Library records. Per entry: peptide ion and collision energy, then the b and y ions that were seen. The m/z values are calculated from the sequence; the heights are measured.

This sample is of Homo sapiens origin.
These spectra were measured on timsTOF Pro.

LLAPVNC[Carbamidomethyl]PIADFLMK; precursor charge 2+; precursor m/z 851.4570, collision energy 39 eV
#1 278.153 = 3306 (y(2))
#2 391.237 = 6948 (y(3))
#3 395.265 = 5000 (b(4))
#4 494.334 = 8223 (b(5))
#5 724.370 = 10000 (y(6))
#6 768.407 = 2542 (b(7))
#7 837.454 = 7627 (y(7))
#8 934.507 = 6865 (y(8))
#9 978.544 = 6104 (b(9))
#10 1094.537 = 8477 (y(9))
#11 1164.608 = 6523 (b(11))
#12 1208.580 = 5083 (y(10))
#13 1307.649 = 5000 (y(11))
#14 1404.701 = 4746 (y(12))

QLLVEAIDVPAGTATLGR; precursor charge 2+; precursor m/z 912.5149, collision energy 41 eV
#1 232.140 = 3359 (y(2))
#2 355.234 = 4453 (b(3))
#3 583.345 = 10000 (b(5))
#4 618.357 = 4141 (y(6))
#5 654.382 = 8594 (b(6))
#6 746.416 = 4922 (y(8))
#7 767.466 = 8047 (b(7))
#8 843.468 = 9453 (y(9))
#9 882.493 = 4453 (b(8))
#10 942.537 = 4844 (y(10))
#11 981.562 = 6641 (b(9))
#12 1057.564 = 3750 (y(11))
#13 1170.648 = 5000 (y(12))
#14 1241.685 = 7344 (y(13))
#15 1370.727 = 1641 (y(14))
#16 1469.796 = 4375 (y(15))

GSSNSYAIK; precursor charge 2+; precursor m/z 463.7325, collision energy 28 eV
#1 433.168 = 8032 (b(5))
#2 494.297 = 10000 (y(4))
#3 581.329 = 6313 (y(5))
#4 695.372 = 7051 (y(6))
#5 782.404 = 3115 (y(7))

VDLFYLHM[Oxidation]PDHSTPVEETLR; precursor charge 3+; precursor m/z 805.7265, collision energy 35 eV
#1 475.255 = 2249 (b(4))
#2 692.821 = 4187 (b(11)++)
#3 746.404 = 7056 (y(6))
#4 832.888 = 10000 (y(14)++)
#5 843.457 = 8374 (y(7))
#6 888.461 = 4419 (b(7))
#7 889.431 = 7207 (y(15)++)
#8 1031.537 = 4883 (y(9))
#9 1035.497 = 6357 (b(8))
#10 1044.496 = 2404 (y(17)++)
#11 1247.577 = 6665 (b(10))

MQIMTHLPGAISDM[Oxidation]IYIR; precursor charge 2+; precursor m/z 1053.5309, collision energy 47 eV
#1 373.190 = 5049 (b(3))
#2 504.231 = 6929 (b(4))
#3 742.337 = 6436 (b(6))
#4 855.422 = 6929 (b(7))
#5 913.445 = 8613 (y(7))
#6 1009.496 = 6733 (b(9))
#7 1193.617 = 8613 (b(11))
#8 1251.640 = 10000 (y(11))
#9 1364.724 = 2673 (y(12))
#10 1655.795 = 4556 (b(15))

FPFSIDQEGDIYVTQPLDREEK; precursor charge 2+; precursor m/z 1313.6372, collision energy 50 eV
#1 245.128 = 6226 (b(2))
#2 561.299 = 6040 (y(4))
#3 707.340 = 7168 (b(6))
#4 835.398 = 8301 (b(7))
#5 886.463 = 10000 (y(7))
#6 1014.521 = 4812 (y(8))
#7 1115.569 = 4341 (y(9))
#8 1136.490 = 4905 (b(10))
#9 1249.573 = 7168 (b(11))

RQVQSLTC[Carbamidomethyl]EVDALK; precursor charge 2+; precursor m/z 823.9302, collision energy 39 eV
#1 331.234 = 8555 (y(3))
#2 545.329 = 9878 (y(5))
#3 712.410 = 10000 (b(6))
#4 813.458 = 8794 (b(7))
#5 973.488 = 8677 (b(8))
#6 1102.531 = 9517 (b(9))
#7 1316.626 = 9399 (b(11))
#8 1387.663 = 7710 (b(12))

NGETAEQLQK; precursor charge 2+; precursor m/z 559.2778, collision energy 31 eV
#1 275.171 = 6338 (y(2))
#2 301.114 = 8105 (b(3))
#3 388.255 = 10000 (y(3))
#4 402.162 = 6470 (b(4))
#5 516.314 = 3137 (y(4))
#6 645.357 = 5815 (y(5))
#7 716.394 = 5557 (y(6))
#8 730.300 = 5688 (b(7))
#9 817.441 = 4902 (y(7))
#10 843.384 = 4380 (b(8))
#11 1003.505 = 4380 (y(9))

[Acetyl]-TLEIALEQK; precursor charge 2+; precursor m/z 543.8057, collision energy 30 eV
#1 386.192 = 1995 (b(3))
#2 499.276 = 1566 (b(4))
#3 570.313 = 2576 (b(5))
#4 588.335 = 6060 (y(5))
#5 683.397 = 2323 (b(6))
#6 701.419 = 10000 (y(6))
#7 812.440 = 1414 (b(7))
#8 830.462 = 5859 (y(7))

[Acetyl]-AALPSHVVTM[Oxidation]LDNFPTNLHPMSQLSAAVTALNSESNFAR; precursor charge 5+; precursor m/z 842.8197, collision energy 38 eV
#1 393.224 = 4919 (y(3))
#2 507.267 = 4216 (y(4))
#3 519.254 = 5137 (y(9)++)
#4 594.299 = 2920 (y(5))
#5 704.350 = 4595 (b(13)++)
#6 723.342 = 1405 (y(6))
#7 810.374 = 8379 (y(7))
#8 817.457 = 10000 (b(8))
#9 924.417 = 2595 (y(8))
#10 933.471 = 5190 (y(18)++)
#11 1037.501 = 540 (y(9))
#12 1108.538 = 5840 (y(10))
#13 1209.586 = 2595 (y(11))
#14 1229.611 = 2433 (y(23)++)

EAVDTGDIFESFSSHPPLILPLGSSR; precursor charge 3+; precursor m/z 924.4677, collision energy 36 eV
#1 201.087 = 10000 (b(2))
#2 262.151 = 4885 (y(2))
#3 516.230 = 2627 (b(5))
#4 575.353 = 6221 (y(11)++)
#5 616.341 = 5669 (y(6))
#6 688.278 = 3687 (b(7))
#7 729.425 = 3779 (y(7))
#8 730.915 = 4285 (y(14)++)
#9 801.362 = 1613 (b(8))
#10 847.965 = 7788 (y(16)++)
#11 948.431 = 2903 (b(9))
#12 955.594 = 1981 (y(9))
#13 986.020 = 7144 (y(18)++)
#14 1042.562 = 5068 (y(19)++)
#15 1100.076 = 2627 (y(20)++)
#16 1128.587 = 2903 (y(21)++)
#17 1179.110 = 3503 (y(22)++)
#18 1236.624 = 4653 (y(23)++)

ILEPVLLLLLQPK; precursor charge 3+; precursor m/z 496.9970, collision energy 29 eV
#1 227.175 = 2413 (b(2))
#2 244.166 = 4414 (y(2))
#3 356.218 = 7588 (b(3))
#4 372.224 = 6343 (y(3))
#5 485.308 = 4138 (y(4))
#6 552.339 = 6968 (b(5))
#7 567.386 = 5381 (y(10)++)
#8 598.392 = 10000 (y(5))
#9 665.423 = 5791 (b(6))
#10 711.476 = 4414 (y(6))
#11 778.507 = 6689 (b(7))
#12 824.560 = 5933 (y(7))
#13 937.644 = 3931 (y(8))

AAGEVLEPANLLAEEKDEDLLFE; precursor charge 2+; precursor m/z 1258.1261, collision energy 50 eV
#1 329.146 = 8394 (b(4))
#2 408.213 = 5981 (y(3))
#3 428.214 = 6519 (b(5))
#4 521.297 = 8394 (y(4))
#5 541.298 = 9287 (b(6))
#6 670.341 = 9194 (b(7))
#7 838.430 = 7319 (b(9))
#8 1065.557 = 10000 (b(11))
#9 1137.531 = 3750 (y(9))
#10 1178.642 = 3660 (b(12))
#11 1249.679 = 7319 (b(13))
#12 1266.574 = 4465 (y(10))
#13 1337.611 = 3660 (y(11))
#14 1378.721 = 4106 (b(14))

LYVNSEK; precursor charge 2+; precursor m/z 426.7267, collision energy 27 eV
#1 363.187 = 1970 (y(3))
#2 477.230 = 10000 (y(4))
#3 576.299 = 5532 (y(5))
#4 577.298 = 6514 (b(5))
#5 739.362 = 5381 (y(6))